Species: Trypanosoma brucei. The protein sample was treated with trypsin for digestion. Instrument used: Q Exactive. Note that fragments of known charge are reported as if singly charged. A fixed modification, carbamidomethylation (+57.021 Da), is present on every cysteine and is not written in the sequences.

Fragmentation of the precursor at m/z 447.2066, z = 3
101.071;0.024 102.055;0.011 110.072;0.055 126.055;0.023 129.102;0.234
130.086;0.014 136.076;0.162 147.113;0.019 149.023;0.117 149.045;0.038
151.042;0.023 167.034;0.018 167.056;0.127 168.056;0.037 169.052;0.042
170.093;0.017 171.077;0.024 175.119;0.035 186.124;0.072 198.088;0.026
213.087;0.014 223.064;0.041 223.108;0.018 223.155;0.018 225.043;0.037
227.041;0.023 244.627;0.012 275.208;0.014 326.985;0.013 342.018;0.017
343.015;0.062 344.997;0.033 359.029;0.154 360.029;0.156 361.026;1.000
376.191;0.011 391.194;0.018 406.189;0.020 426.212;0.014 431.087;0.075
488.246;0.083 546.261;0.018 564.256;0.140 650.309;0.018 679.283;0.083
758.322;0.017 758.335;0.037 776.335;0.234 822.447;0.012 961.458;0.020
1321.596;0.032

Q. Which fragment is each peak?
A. 175.119 is y1 +R, 406.189 is y3 +CA, 564.256 is y5 +GT, 679.283 is y6 +N[+0.9840], 776.335 is y7 +P, 961.458 is y9 +GK, 758.322 is y7-18, 198.088 is b2-18, 546.261 is b5-18, 101.071 is a1, 136.076 is imm. Y

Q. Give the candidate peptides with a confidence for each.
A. QSYGKPN[+0.9840]GTCAR (confident)